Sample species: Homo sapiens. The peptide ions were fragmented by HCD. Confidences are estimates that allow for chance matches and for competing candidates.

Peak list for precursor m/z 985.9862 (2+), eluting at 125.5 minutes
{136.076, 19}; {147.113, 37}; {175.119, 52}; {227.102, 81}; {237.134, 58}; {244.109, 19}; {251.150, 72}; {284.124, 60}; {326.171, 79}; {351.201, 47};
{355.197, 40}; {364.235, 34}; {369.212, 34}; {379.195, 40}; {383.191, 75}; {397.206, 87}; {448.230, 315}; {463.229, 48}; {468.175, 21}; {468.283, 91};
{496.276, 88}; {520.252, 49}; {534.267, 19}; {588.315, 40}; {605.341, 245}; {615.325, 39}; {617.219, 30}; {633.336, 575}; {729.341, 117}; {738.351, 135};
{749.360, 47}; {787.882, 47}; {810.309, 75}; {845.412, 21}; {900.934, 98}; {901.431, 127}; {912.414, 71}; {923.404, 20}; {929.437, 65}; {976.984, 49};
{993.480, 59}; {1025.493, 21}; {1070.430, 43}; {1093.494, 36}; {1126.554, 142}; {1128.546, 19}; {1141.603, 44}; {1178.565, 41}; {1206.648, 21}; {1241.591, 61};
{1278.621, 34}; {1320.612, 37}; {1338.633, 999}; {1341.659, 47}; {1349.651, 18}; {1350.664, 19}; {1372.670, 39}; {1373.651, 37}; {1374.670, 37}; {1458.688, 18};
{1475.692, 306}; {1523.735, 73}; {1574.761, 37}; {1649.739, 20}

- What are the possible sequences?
    LGPEVHPDTIYSVDWSR | high

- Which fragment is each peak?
  y1 at 175.119, y3 at 448.230, y6 at 749.360, y7 at 912.414, y8 at 1025.493, y9 at 1126.554, y10 at 1241.591, y11 at 1338.633, y12 at 1475.692, y12++ at 738.351, y13 at 1574.761, y13++ at 787.882, y15++ at 900.934, y16++ at 929.437, b4 at 397.206, b5 at 496.276, b6 at 633.336, b8 at 845.412, b14 at 1523.735, y11-H2O at 1320.612, y12-H2O++ at 729.341, b4-H2O at 379.195, b6-H2O at 615.325, a4 at 369.212, a5 at 468.283, a6 at 605.341, prec-H2O++ at 976.984, int PE at 227.102, int VH at 237.134, int GPE at 284.124, int PEV at 326.171, int GPEV at 383.191, int PEVH at 463.229, imm Y at 136.076, y15++ iso1 at 901.431

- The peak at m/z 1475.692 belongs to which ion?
  The identity of the m/z 1475.692 peak is y12: the last 12 residues (HPDTIYSVDWSR), charge 1+.

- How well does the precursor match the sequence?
  Since the calculated m/z is 985.9840, the error works out to +2.3 ppm.

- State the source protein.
  Coronin-1A (CORO1A, P31146), residues 170 to 186.

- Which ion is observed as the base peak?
  The m/z 1338.633 peak is y11, meaning the last 11 residues (PDTIYSVDWSR), charge 1+.